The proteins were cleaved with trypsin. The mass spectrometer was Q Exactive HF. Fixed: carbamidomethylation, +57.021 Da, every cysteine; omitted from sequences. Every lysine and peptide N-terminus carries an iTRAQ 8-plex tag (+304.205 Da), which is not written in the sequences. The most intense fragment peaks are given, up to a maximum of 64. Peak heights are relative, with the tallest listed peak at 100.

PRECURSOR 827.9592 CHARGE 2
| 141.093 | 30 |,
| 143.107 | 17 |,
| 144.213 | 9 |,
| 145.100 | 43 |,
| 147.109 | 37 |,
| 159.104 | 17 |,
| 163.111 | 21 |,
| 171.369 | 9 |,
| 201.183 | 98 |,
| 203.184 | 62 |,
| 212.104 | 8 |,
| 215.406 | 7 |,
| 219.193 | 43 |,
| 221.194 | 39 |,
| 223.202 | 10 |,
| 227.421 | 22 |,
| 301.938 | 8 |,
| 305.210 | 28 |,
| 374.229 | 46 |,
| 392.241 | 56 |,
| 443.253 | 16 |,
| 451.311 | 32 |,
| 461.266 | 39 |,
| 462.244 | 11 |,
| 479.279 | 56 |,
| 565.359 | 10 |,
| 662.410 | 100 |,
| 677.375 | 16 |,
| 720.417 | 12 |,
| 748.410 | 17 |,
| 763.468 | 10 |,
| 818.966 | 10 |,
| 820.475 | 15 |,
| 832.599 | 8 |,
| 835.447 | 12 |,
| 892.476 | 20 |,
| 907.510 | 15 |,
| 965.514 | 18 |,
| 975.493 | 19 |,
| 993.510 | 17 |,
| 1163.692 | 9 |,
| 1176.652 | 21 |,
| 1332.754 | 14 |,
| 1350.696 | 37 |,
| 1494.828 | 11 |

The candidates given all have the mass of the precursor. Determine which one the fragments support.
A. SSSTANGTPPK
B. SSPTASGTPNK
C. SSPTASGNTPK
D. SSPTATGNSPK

The peptide is SSPTASGTPNK (B).

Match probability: 99%
Labelled peaks:
y1	451.31
y2	565.36
y3	662.41
y4	763.47
y5	820.48
y6	907.51
y9	1176.65
b1	392.24
b2	479.28
b4	677.38
b5	748.41
b6	835.45
b7	892.48
b8	993.51
b2-H2O	461.27
b8-H2O	975.49
a5	720.42
a8	965.51
parent-H2O 2+	818.97
internal PN	212.10
intact tag	305.21